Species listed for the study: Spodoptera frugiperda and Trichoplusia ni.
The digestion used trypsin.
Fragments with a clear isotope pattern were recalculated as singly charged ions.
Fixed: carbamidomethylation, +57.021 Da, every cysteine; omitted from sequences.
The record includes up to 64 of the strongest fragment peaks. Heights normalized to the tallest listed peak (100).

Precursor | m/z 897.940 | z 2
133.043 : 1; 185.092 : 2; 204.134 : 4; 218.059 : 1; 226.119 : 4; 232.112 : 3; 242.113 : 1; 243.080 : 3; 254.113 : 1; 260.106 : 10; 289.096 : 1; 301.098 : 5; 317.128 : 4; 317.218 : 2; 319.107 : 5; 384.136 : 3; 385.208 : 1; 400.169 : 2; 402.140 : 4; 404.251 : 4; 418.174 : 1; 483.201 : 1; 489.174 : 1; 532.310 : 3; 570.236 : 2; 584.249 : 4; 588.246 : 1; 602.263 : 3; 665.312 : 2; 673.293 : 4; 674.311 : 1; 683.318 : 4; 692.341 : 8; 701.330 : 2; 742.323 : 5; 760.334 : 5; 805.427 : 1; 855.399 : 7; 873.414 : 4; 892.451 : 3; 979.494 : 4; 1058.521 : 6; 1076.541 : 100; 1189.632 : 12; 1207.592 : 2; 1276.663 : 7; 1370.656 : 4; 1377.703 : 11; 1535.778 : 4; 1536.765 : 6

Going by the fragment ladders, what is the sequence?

At charge 2+, a precursor m/z of 897.940 gives a neutral mass of 1793.865 Da.

y ions read from the C-terminal end; the starting point is water plus a proton (19.018):
y2 204.134: +185.116 = a gap that fits G + K (order open)
y3 317.218: +113.084 = L/I
y4 404.251: +87.033 = S
y5 532.310: +128.059 = Q
y6 692.341: +160.031 = C(+57.02)
y7 805.427: +113.086 = L/I
y8 892.451: +87.024 = S
y9 979.494: +87.043 = S
y10 1076.541: +97.047 = P
y11 1189.632: +113.091 = L/I
y12 1276.663: +87.031 = S
y13 1377.703: +101.040 = T
y15 1535.778: +158.075 = a gap that fits A + S, or G + T (order open)
Interval from the last y ion to the full peptide (MH+): 259.09 = a gap that fits C(+57.02) + V, or M + Q (order open)

b ions in order from the N-terminus, measured from a proton (1.007):
b2 260.106: +259.099 = a gap that fits C(+57.02) + V, or M + Q (order open)
b3 317.128: +57.022 = G
b4 418.174: +101.046 = T

From these steps alone: {259.099}GTTSLPSSLCQSL{185.116}. Each L may be isoleucine.

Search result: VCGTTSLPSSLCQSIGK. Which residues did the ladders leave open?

The gap of 259.099 is VC[+57.0215], calculated 259.099.
The gap of 185.116 is GK, calculated 185.116.
Whole peptide: calculated 1793.865 Da, measured 1793.865.

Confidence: firm
Annotated peaks: imm C(cam) (133.04); int. PS (185.09); y(2) (204.13); int. CG (218.06); a(2) (232.11); b(2) (260.11); int. CQ (289.10); int. CGT-H2O (301.10); b(3) (317.13); y(3) (317.22); int. CGT (319.11); int. SLPS (385.21); b(4)-H2O (400.17); y(4) (404.25); b(4) (418.17); y(5) (532.31); b(6)-H2O (588.25); int. PSSLCQ (673.29); y(6) (692.34); b(7)-H2O (701.33); y(7) (805.43); y(8) (892.45); y(9) (979.49); y(10)-H2O (1058.52); y(10) (1076.54); y(11) (1189.63); y(12) (1276.66); y(13) (1377.70); y(15) (1535.78)